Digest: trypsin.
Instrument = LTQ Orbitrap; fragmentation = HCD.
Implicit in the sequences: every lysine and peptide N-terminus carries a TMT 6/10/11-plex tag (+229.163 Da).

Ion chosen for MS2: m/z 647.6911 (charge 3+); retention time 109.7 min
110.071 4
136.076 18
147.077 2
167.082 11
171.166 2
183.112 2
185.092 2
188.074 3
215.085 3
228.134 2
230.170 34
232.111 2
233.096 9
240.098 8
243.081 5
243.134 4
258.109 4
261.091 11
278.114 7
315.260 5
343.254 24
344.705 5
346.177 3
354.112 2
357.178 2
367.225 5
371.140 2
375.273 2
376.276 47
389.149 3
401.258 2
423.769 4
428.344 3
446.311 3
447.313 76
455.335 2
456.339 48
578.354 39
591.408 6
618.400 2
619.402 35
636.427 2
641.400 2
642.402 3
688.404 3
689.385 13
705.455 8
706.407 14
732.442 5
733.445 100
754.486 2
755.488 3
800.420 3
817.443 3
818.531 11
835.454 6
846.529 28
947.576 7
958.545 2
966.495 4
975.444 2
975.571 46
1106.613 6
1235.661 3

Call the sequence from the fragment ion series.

In neutral form, the 3+ precursor at m/z 647.6911 has a mass of 1940.051 Da.

The y series goes from the C-terminus, and its starting value is water plus a proton (19.018):
y1 376.276: +357.258 = K(+229.16)
y2 447.313: +71.037 = A
y3 578.354: +131.041 = M
y4 706.407: +128.053 = Q
y5 835.454: +129.047 = E
y6 966.495: +131.041 = M
Interval from the last y ion to the full peptide (MH+): 974.56 = an unresolved gap

b series | from N-terminus | start H+ (1.007):
b1 343.254: +342.247 = L/I with the terminal +229.16
b2 456.339: +113.085 = L/I
b3 619.402: +163.063 = Y
b4 733.445: +114.043 = N
b5 846.529: +113.084 = L/I
b6 975.571: +129.042 = E
b7 1106.613: +131.042 = M
b8 1235.661: +129.048 = E

Spectrum assigned to LLYNLEMEQMAK (calc. 1940.052 Da). These steps cannot tell L from I.

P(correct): 99%
Matched peaks: 136.076 is Imm-Y, 228.134 is internal NL, 230.170 is tag ion, 233.096 is internal EM-28, 240.098 is internal EQ-18, 243.081 is internal EM-18, 243.134 is internal LE, 258.109 is internal EQ, 261.091 is internal EM, 278.114 is internal YN, 315.260 is a1, 343.254 is b1, 357.178 is internal NLE, 371.140 is internal MEQ-18, 376.276 is y1, 389.149 is internal MEQ, 428.344 is a2, 447.313 is y2, 456.339 is b2, 578.354 is y3, 591.408 is a3, 619.402 is b3, 688.404 is y4-18, 689.385 is y4-17, 705.455 is a4, 706.407 is y4, 733.445 is b4, 817.443 is y5-18, 818.531 is a5, 835.454 is y5, 846.529 is b5, 947.576 is a6, 958.545 is b6-17, 966.495 is y6, 975.571 is b6, 1106.613 is b7, 1235.661 is b8